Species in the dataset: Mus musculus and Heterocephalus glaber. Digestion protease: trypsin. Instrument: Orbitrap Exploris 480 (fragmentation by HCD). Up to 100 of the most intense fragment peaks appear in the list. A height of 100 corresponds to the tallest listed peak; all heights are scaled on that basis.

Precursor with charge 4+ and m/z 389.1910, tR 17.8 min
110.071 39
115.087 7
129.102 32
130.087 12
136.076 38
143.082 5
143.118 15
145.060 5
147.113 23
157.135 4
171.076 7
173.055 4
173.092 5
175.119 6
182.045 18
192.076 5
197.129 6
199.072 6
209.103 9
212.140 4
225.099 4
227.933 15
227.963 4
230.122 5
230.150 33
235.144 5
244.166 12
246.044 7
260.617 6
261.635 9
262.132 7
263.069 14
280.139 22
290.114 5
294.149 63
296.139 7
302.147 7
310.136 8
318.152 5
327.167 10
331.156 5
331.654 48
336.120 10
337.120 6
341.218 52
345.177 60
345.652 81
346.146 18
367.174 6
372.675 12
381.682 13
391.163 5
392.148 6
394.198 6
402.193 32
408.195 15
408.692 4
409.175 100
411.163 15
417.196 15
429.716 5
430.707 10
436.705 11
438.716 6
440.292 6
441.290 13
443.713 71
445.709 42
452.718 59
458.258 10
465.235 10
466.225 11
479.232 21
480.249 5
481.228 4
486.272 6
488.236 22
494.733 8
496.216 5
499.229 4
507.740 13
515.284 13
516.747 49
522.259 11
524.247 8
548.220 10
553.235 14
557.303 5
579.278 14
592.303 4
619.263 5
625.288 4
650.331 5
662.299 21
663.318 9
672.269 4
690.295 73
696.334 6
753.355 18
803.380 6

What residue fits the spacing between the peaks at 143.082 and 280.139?
The gap comes to 137.057. The residue that fits is histidine (H), residue mass 137.059.

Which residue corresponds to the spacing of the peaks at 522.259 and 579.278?
The interval measures 57.019 and matches glycine (G), residue mass 57.021.

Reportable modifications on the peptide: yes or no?
Yes, this peptide has oxidation on M14.

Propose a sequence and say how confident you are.
AAHSEGHITAGLDM(ox)K (confidence 99%)

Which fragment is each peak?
{"imm. H": 110.071, "a2": 115.087, "y1-H2O": 129.102, "y1-NH3": 130.087, "b2": 143.082, "y1": 147.113, "internal-TA": 173.092, "internal-AH": 209.103, "internal-HS": 225.099, "y2-CH4SO": 230.150, "y4²⁺": 261.635, "b3-H2O": 262.132, "internal-DM(ox)": 263.069, "b3": 280.139, "y2": 294.149, "b9³⁺": 302.147, "y3-CH4SO": 345.177, "b7²⁺": 345.652, "b4": 367.174, "y3-H2O": 391.163, "y3-NH3": 392.148, "b8²⁺": 402.193, "y3": 409.175, "internal-HSEG": 411.163, "b9-H2O²⁺": 443.713, "b9²⁺": 452.718, "y4-CH4SO": 458.258, "b10-H2O²⁺": 479.232, "b10²⁺": 488.236, "b5": 496.216, "b11-H2O²⁺": 507.740, "y5-CH4SO": 515.284, "b11²⁺": 516.747, "y4": 522.259, "b6": 553.235, "y5": 579.278, "a7": 662.299, "b7": 690.295, "b8": 803.380}

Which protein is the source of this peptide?
T-complex protein 1 subunit beta (Cct2, P80314, Mus musculus), residues 467 to 481.

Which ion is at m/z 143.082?
mz=143.082; ion=b2; description=the first 2 residues (AA), charge 1+

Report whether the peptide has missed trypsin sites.
Missed cleavages: none.

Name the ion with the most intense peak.
m/z 409.175 corresponds to y3, i.e. the last 3 residues (DMK), charge 1+.